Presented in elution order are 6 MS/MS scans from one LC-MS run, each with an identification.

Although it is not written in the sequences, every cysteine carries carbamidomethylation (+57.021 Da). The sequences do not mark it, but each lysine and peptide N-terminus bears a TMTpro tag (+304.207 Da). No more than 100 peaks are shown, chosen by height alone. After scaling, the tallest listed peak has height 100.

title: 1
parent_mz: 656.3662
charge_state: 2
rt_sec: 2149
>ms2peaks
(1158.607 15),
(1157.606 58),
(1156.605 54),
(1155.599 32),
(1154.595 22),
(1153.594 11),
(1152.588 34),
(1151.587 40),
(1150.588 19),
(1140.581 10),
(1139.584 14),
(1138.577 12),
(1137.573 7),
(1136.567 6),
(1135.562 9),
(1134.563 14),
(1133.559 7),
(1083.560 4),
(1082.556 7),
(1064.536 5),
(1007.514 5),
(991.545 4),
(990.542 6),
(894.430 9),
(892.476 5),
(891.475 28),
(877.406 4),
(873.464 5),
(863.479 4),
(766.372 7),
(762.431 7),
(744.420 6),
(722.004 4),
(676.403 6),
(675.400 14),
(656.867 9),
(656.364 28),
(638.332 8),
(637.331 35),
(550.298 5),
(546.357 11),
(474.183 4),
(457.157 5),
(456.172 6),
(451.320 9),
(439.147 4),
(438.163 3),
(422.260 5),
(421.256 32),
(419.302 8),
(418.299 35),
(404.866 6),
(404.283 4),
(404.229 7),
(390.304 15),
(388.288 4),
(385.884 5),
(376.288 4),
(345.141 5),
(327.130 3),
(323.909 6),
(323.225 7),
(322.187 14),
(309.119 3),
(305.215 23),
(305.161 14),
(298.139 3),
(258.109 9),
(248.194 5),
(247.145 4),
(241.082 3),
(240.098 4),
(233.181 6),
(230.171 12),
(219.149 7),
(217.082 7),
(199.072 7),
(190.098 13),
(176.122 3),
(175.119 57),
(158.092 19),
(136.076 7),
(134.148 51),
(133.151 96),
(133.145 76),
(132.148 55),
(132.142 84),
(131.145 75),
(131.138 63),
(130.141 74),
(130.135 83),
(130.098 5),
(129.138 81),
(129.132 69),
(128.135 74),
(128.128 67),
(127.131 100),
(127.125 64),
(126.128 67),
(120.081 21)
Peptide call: IQESEVFR (99%)
Fragment assignments:
| m/z | ion |
|---|---|
| 175.12 | y1 |
| 322.19 | y2 |
| 421.26 | y3 |
| 550.30 | y4 |
| 637.33 | y5 |
| 766.37 | y6 |
| 894.43 | y7 |
| 418.30 | b1 |
| 546.36 | b2 |
| 675.40 | b3 |
| 762.43 | b4 |
| 891.48 | b5 |
| 990.54 | b6 |
| 158.09 | y1-17 |
| 305.16 | y2-17 |
| 404.23 | y3-17 |
| 877.41 | y7-17 |
| 744.42 | b4-18 |
| 873.46 | b5-18 |
| 390.30 | a1 |
| 863.48 | a5 |
| 656.36 | p(2+) |
| 327.13 | internal QES-18 |
| 345.14 | internal QES |
| 474.18 | internal QESE |
| 120.08 | immonium F |
| 305.22 | intact tag |
| 126.13 | tag reporter |
| 127.13 | tag reporter |
| 127.13 | tag reporter |
| 128.13 | tag reporter |
| 128.14 | tag reporter |
| 129.13 | tag reporter |
| 129.14 | tag reporter |
| 130.14 | tag reporter |
| 130.14 | tag reporter |
| 131.14 | tag reporter |
| 131.15 | tag reporter |
| 132.14 | tag reporter |
| 132.15 | tag reporter |
| 133.15 | tag reporter |
| 133.15 | tag reporter |
| 134.15 | tag reporter |
| 176.12 | y1 iso1 |
| 419.30 | b1 iso1 |
| 422.26 | y3 iso1 |
| 638.33 | y5 iso1 |
| 656.87 | p(2+) iso1 |
| 676.40 | b3 iso1 |
| 892.48 | b5 iso1 |
| 991.55 | b6 iso1 |

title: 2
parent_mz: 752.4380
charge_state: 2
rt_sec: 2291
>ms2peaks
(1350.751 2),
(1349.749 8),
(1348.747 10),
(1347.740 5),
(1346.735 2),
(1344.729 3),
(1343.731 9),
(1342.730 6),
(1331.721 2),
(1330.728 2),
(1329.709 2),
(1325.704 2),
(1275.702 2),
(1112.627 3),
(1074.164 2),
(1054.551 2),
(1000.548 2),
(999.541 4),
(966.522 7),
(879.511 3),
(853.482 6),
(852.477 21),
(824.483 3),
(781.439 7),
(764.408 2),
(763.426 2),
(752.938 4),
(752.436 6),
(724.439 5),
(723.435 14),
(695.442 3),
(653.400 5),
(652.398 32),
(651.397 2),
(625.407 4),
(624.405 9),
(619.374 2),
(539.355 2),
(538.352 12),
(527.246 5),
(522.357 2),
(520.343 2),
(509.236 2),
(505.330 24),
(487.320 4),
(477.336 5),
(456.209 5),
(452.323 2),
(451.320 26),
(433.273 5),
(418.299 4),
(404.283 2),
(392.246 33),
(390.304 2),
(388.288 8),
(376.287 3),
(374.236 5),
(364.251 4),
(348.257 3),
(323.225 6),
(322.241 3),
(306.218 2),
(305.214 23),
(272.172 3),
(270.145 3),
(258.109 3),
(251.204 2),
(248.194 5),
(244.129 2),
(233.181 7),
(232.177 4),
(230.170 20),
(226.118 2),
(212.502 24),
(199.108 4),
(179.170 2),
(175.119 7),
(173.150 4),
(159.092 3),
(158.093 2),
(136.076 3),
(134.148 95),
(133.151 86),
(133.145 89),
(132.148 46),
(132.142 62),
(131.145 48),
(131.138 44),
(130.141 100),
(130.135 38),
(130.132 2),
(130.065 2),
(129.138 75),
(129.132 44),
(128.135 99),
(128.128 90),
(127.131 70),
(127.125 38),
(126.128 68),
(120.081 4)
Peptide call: SLFAENSK (99%)
Fragment assignments:
| m/z | ion |
|---|---|
| 451.32 | y1 |
| 538.35 | y2 |
| 781.44 | y4 |
| 999.54 | y6 |
| 1112.63 | y7 |
| 392.25 | b1 |
| 505.33 | b2 |
| 652.40 | b3 |
| 723.44 | b4 |
| 852.48 | b5 |
| 966.52 | b6 |
| 520.34 | y2-18 |
| 763.43 | y4-18 |
| 764.41 | y4-17 |
| 487.32 | b2-18 |
| 364.25 | a1 |
| 477.34 | a2 |
| 624.41 | a3 |
| 695.44 | a4 |
| 824.48 | a5 |
| 752.44 | p(2+) |
| 120.08 | immonium F |
| 305.21 | intact tag |
| 126.13 | tag reporter |
| 127.13 | tag reporter |
| 127.13 | tag reporter |
| 128.13 | tag reporter |
| 128.14 | tag reporter |
| 129.13 | tag reporter |
| 129.14 | tag reporter |
| 130.13 | tag reporter |
| 130.14 | tag reporter |
| 130.14 | tag reporter |
| 131.14 | tag reporter |
| 131.15 | tag reporter |
| 132.14 | tag reporter |
| 132.15 | tag reporter |
| 133.15 | tag reporter |
| 133.15 | tag reporter |
| 134.15 | tag reporter |
| 306.22 | intact tag iso1 |
| 452.32 | y1 iso1 |
| 539.36 | y2 iso1 |
| 625.41 | a3 iso1 |
| 653.40 | b3 iso1 |
| 724.44 | b4 iso1 |
| 752.94 | p(2+) iso1 |
| 853.48 | b5 iso1 |
| 1000.55 | y6 iso1 |

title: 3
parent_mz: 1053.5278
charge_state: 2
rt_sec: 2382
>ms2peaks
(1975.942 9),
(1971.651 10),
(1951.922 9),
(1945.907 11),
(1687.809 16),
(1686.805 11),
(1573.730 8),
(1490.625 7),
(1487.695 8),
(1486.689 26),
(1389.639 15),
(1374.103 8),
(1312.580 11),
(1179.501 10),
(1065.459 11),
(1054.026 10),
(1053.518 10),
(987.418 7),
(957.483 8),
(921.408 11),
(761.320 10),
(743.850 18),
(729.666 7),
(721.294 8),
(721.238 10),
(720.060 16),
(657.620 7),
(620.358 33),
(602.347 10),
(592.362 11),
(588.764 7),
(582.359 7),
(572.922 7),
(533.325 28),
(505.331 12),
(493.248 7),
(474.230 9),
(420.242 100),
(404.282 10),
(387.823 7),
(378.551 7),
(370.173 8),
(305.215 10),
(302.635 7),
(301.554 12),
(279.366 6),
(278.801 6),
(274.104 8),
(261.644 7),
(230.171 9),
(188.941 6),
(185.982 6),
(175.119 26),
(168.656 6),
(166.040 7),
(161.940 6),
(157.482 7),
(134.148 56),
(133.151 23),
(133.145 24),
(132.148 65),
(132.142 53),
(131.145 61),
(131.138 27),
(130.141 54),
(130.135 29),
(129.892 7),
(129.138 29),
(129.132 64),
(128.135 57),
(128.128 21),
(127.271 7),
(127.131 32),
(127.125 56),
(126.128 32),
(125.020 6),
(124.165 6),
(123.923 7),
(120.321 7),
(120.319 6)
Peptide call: DLSPPLNGSTVSCSPDR (99%)
Fragment assignments:
| m/z | ion |
|---|---|
| 175.12 | y1 |
| 474.23 | y4 |
| 721.29 | y6 |
| 921.41 | y8 |
| 1065.46 | y10 |
| 1179.50 | y11 |
| 1389.64 | y13 |
| 1486.69 | y14 |
| 743.85 | y14(2+) |
| 1573.73 | y15 |
| 1686.81 | y16 |
| 420.24 | b1 |
| 533.33 | b2 |
| 620.36 | b3 |
| 370.17 | y3-17 |
| 602.35 | b3-18 |
| 505.33 | a2 |
| 592.36 | a3 |
| 1053.52 | p(2+) |
| 305.22 | intact tag |
| 126.13 | tag reporter |
| 127.13 | tag reporter |
| 127.13 | tag reporter |
| 128.13 | tag reporter |
| 128.14 | tag reporter |
| 129.13 | tag reporter |
| 129.14 | tag reporter |
| 130.14 | tag reporter |
| 130.14 | tag reporter |
| 131.14 | tag reporter |
| 131.15 | tag reporter |
| 132.14 | tag reporter |
| 132.15 | tag reporter |
| 133.15 | tag reporter |
| 133.15 | tag reporter |
| 134.15 | tag reporter |
| 1054.03 | p(2+) iso1 |
| 1487.70 | y14 iso1 |
| 1687.81 | y16 iso1 |

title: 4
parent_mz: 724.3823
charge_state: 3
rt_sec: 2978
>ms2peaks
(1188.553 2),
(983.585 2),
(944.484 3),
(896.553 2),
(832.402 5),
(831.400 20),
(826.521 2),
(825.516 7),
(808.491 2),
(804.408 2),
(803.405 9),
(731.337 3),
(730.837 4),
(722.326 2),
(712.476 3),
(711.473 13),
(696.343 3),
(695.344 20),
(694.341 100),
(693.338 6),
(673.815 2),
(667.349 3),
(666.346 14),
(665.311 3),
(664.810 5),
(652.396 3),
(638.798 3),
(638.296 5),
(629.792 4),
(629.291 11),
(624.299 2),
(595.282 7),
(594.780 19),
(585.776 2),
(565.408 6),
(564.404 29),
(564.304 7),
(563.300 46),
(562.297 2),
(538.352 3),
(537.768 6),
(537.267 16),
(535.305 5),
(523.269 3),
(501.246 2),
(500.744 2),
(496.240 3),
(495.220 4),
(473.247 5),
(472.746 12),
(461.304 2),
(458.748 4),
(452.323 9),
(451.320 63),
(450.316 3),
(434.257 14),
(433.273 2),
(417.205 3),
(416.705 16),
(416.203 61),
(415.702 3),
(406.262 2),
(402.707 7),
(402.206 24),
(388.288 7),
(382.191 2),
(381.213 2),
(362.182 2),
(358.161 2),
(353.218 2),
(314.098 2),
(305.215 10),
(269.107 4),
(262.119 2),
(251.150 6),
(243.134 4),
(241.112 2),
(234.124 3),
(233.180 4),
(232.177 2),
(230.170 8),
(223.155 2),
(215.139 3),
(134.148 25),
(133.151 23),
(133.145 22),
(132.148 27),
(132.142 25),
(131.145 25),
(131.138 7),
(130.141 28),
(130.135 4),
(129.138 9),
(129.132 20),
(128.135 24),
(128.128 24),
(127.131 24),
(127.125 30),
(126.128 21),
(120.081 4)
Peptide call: EEMHLEDSANFIK (99%)
Fragment assignments:
| m/z | ion |
|---|---|
| 451.32 | y1 |
| 564.40 | y2 |
| 711.47 | y3 |
| 825.52 | y4 |
| 896.55 | y5 |
| 983.59 | y6 |
| 434.26 | b1 |
| 563.30 | b2 |
| 694.34 | b3 |
| 831.40 | b4 |
| 416.20 | b4(2+) |
| 944.48 | b5 |
| 472.75 | b5(2+) |
| 537.27 | b6(2+) |
| 1188.55 | b7 |
| 594.78 | b7(2+) |
| 638.30 | b8(2+) |
| 673.82 | b9(2+) |
| 730.84 | b10(2+) |
| 808.49 | y4-17 |
| 585.78 | b7-18(2+) |
| 629.29 | b8-18(2+) |
| 664.81 | b9-18(2+) |
| 722.33 | b10-17(2+) |
| 406.26 | a1 |
| 535.31 | a2 |
| 666.35 | a3 |
| 803.41 | a4 |
| 215.14 | internal LE-28 |
| 223.16 | internal HL-28 |
| 234.12 | internal NF-28 |
| 241.11 | internal MH-28 |
| 243.13 | internal LE |
| 251.15 | internal HL |
| 262.12 | internal NF |
| 269.11 | internal MH |
| 358.16 | internal LED |
| 382.19 | internal MHL |
| 495.22 | internal HLED |
| 120.08 | immonium F |
| 305.22 | intact tag |
| 126.13 | tag reporter |
| 127.13 | tag reporter |
| 127.13 | tag reporter |
| 128.13 | tag reporter |
| 128.14 | tag reporter |
| 129.13 | tag reporter |
| 129.14 | tag reporter |
| 130.14 | tag reporter |
| 130.14 | tag reporter |
| 131.14 | tag reporter |
| 131.15 | tag reporter |
| 132.14 | tag reporter |
| 132.15 | tag reporter |
| 133.15 | tag reporter |
| 133.15 | tag reporter |
| 134.15 | tag reporter |
| 416.71 | b4(2+) iso1 |
| 417.21 | b4(2+) iso2 |
| 452.32 | y1 iso1 |
| 473.25 | b5(2+) iso1 |
| 537.77 | b6(2+) iso1 |
| 564.30 | b2 iso1 |
| 565.41 | y2 iso1 |
| 595.28 | b7(2+) iso1 |
| 629.79 | b8-18(2+) iso1 |
| 638.80 | b8(2+) iso1 |
| 665.31 | b9-18(2+) iso1 |
| 667.35 | a3 iso1 |
| 695.34 | b3 iso1 |
| 696.34 | b3 iso2 |
| 712.48 | y3 iso1 |
| 731.34 | b10(2+) iso1 |
| 804.41 | a4 iso1 |
| 826.52 | y4 iso1 |
| 832.40 | b4 iso1 |

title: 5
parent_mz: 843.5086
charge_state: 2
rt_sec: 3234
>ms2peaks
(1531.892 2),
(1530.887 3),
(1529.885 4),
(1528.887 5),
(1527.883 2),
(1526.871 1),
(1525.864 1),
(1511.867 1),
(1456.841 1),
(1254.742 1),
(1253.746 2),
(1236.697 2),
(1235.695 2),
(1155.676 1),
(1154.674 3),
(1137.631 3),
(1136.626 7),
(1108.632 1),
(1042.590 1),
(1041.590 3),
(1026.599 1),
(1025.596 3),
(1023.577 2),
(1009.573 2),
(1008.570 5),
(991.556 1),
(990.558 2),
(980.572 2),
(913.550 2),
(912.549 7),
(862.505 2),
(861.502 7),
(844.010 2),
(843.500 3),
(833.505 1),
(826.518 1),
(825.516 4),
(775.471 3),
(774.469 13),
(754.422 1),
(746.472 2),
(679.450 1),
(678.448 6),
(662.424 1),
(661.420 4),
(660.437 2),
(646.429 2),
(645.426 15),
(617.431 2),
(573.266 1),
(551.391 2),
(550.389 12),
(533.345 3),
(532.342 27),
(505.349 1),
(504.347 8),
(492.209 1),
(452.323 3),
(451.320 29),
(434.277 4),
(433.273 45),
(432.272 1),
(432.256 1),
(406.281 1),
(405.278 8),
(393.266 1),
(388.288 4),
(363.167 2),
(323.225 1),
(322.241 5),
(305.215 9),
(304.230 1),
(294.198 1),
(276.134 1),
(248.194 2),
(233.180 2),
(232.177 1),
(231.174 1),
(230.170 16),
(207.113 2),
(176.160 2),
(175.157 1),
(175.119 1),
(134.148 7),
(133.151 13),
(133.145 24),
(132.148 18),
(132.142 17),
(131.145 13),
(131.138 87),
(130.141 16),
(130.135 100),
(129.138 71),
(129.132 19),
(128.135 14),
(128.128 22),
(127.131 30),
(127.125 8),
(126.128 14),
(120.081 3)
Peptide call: QVLESFQVK (99%)
Fragment assignments:
| m/z | ion |
|---|---|
| 451.32 | y1 |
| 550.39 | y2 |
| 678.45 | y3 |
| 825.52 | y4 |
| 912.55 | y5 |
| 1041.59 | y6 |
| 1154.67 | y7 |
| 1253.75 | y8 |
| 433.27 | b1 |
| 532.34 | b2 |
| 645.43 | b3 |
| 774.47 | b4 |
| 861.50 | b5 |
| 1008.57 | b6 |
| 1136.63 | b7 |
| 1235.70 | b8 |
| 660.44 | y3-18 |
| 661.42 | y3-17 |
| 1023.58 | y6-18 |
| 990.56 | b6-18 |
| 405.28 | a1 |
| 504.35 | a2 |
| 617.43 | a3 |
| 746.47 | a4 |
| 833.51 | a5 |
| 980.57 | a6 |
| 1108.63 | a7 |
| 276.13 | internal FQ |
| 363.17 | internal SFQ |
| 492.21 | internal ESFQ |
| 120.08 | immonium F |
| 305.22 | intact tag |
| 126.13 | tag reporter |
| 127.13 | tag reporter |
| 127.13 | tag reporter |
| 128.13 | tag reporter |
| 128.14 | tag reporter |
| 129.13 | tag reporter |
| 129.14 | tag reporter |
| 130.14 | tag reporter |
| 130.14 | tag reporter |
| 131.14 | tag reporter |
| 131.15 | tag reporter |
| 132.14 | tag reporter |
| 132.15 | tag reporter |
| 133.15 | tag reporter |
| 133.15 | tag reporter |
| 134.15 | tag reporter |
| 406.28 | a1 iso1 |
| 434.28 | b1 iso1 |
| 452.32 | y1 iso1 |
| 505.35 | a2 iso1 |
| 533.35 | b2 iso1 |
| 551.39 | y2 iso1 |
| 646.43 | b3 iso1 |
| 662.42 | y3-17 iso1 |
| 679.45 | y3 iso1 |
| 775.47 | b4 iso1 |
| 826.52 | y4 iso1 |
| 862.51 | b5 iso1 |
| 913.55 | y5 iso1 |
| 991.56 | b6-18 iso1 |
| 1009.57 | b6 iso1 |
| 1042.59 | y6 iso1 |
| 1137.63 | b7 iso1 |
| 1155.68 | y7 iso1 |
| 1236.70 | b8 iso1 |
| 1254.74 | y8 iso1 |

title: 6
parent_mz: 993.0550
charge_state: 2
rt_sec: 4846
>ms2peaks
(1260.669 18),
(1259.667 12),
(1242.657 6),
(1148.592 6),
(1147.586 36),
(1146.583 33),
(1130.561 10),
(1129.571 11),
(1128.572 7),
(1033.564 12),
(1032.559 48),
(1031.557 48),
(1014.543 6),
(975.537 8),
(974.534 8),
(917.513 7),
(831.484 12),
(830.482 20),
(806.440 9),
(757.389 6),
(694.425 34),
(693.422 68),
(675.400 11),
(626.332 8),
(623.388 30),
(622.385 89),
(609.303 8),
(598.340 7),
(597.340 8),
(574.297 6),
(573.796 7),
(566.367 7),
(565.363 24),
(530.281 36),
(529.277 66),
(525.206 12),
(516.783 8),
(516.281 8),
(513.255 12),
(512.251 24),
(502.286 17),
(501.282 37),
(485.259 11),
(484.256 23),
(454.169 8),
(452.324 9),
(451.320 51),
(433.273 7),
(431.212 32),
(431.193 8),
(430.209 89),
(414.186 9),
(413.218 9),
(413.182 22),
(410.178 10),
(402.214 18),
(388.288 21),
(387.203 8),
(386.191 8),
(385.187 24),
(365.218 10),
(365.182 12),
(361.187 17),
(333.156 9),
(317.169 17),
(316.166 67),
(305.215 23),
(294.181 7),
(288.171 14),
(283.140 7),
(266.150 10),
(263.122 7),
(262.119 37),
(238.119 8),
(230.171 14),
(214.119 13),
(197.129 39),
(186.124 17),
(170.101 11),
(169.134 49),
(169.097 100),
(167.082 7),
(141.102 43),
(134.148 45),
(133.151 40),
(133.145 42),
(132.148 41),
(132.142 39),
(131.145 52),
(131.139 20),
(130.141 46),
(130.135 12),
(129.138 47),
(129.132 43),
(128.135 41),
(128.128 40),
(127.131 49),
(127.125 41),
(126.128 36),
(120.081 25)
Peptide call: GALEMVQMAVEAK (90%)
Fragment assignments:
| m/z | ion |
|---|---|
| 451.32 | y1 |
| 433.27 | b2 |
| 675.40 | b4 |
| 806.44 | b5 |
| 1147.59 | b8-17 |
| 305.22 | intact tag |
| 126.13 | tag reporter |
| 127.13 | tag reporter |
| 127.13 | tag reporter |
| 128.13 | tag reporter |
| 128.14 | tag reporter |
| 129.13 | tag reporter |
| 129.14 | tag reporter |
| 130.14 | tag reporter |
| 130.14 | tag reporter |
| 131.14 | tag reporter |
| 131.15 | tag reporter |
| 132.14 | tag reporter |
| 132.15 | tag reporter |
| 133.15 | tag reporter |
| 133.15 | tag reporter |
| 134.15 | tag reporter |
| 452.32 | y1 iso1 |
| 1148.59 | b8-17 iso1 |

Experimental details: The sample was taken from Rattus norvegicus. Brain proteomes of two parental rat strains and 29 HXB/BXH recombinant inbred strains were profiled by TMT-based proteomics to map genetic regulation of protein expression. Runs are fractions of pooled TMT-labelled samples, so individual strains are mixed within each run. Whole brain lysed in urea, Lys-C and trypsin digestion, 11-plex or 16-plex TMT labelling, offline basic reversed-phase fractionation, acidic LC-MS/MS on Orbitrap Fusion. Sample details: material: whole brain. The proteins had been digested by trypsin. Fragmentation was carried out by HCD, with Orbitrap Fusion as the instrument.